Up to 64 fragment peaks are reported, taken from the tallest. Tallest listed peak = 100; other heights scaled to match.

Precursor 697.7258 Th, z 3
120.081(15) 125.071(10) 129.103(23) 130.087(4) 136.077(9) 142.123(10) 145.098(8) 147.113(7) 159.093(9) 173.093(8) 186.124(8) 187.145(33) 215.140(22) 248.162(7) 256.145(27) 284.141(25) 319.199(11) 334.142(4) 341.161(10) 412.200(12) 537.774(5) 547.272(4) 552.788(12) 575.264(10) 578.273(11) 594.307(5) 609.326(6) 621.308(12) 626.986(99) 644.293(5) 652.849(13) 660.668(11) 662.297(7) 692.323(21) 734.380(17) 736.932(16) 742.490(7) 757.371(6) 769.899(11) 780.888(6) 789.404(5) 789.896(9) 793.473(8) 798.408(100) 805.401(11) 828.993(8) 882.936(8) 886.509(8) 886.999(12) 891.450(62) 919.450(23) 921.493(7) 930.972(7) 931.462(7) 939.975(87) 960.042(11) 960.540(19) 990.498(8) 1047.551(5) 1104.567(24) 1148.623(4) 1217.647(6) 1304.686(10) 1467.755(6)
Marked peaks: no ion series assigned
Likeliest peptide: not identified

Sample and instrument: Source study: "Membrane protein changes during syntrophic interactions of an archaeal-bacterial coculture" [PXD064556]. Species listed for the study: Nitratidesulfovibrio vulgaris str. Hildenborough and Methanococcus maripaludis S2. Sample details: material: whole cells; medium: CCMA medium, anaerobic, 37 °C; time: stationary phase. Proteins were cut into peptides with trypsin. Run on Orbitrap Exploris 480, fragmented with HCD.